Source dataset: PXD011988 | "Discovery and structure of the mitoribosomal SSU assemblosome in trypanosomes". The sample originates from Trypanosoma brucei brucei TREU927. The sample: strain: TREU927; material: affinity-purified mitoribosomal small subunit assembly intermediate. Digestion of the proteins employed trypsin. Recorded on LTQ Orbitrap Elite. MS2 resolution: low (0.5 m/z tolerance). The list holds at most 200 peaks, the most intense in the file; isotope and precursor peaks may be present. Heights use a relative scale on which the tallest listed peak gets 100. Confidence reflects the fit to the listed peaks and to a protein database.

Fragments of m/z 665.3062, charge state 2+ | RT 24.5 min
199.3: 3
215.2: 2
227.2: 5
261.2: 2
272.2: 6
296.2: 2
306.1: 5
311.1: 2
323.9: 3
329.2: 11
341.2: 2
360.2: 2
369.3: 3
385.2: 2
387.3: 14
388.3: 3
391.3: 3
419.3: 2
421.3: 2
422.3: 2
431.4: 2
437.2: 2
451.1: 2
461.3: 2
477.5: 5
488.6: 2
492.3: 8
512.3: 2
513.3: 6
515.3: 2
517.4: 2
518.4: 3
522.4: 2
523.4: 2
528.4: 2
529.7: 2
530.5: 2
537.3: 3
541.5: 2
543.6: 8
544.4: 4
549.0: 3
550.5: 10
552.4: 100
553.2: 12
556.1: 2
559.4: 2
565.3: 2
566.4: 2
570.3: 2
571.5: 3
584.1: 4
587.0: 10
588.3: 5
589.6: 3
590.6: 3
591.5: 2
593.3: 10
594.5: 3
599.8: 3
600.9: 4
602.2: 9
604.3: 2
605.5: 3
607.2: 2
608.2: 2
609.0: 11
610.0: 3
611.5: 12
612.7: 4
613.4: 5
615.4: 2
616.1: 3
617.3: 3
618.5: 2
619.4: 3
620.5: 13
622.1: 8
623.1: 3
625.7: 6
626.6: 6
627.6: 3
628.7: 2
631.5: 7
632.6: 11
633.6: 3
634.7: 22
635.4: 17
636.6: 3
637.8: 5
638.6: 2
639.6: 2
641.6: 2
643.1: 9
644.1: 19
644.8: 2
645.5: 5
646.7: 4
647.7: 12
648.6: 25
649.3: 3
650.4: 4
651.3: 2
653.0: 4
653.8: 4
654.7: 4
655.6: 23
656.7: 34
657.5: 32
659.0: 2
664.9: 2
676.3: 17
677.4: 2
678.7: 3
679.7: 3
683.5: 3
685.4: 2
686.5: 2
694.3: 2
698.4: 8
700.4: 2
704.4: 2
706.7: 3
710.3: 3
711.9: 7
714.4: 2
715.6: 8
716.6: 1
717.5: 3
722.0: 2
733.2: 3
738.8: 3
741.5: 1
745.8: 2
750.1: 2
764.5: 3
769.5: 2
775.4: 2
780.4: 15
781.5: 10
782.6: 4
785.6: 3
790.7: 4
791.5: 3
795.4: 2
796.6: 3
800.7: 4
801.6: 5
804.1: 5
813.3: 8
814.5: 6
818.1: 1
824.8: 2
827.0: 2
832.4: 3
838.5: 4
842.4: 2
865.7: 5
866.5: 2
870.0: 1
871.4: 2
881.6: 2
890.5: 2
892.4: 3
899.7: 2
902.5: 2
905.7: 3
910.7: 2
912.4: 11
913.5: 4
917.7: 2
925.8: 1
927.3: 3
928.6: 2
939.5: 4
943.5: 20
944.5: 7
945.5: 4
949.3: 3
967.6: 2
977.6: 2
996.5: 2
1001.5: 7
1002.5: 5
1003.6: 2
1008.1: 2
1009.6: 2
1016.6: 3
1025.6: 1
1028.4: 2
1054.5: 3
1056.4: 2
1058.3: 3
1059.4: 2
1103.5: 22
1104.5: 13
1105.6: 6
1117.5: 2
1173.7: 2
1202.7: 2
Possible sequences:
1) IIC(cam)YC(cam)QYGPR: very high
Molecular formula: C58H88N16O16S2
Share of listed intensity explained: 31%
Backbone bonds with an ion: 8 of 9
From protein: Rhodanese domain-containing protein (Tb05.28F8.480, Q57W37)
Location: 312-321
Measured neutral mass: 1328.598 Da
Residues whose order the peaks leave open: P9-R10
Explained peaks:
272.2  y2
329.2  y3
492.3  y4
620.5  y5
780.4  y6
943.5  y7
1103.5  y8
552.4  y8++
609.0  y9++
227.2  b2
387.3  b3
550.5  b4
710.3  b5
838.5  b6
1001.5  b7
369.3  b3-H2O
199.3  a2
522.4  a4
656.7  p-H2O++
388.3  b3 13C
781.5  y6 13C
944.5  y7 13C
1002.5  b7 13C
1104.5  y8 13C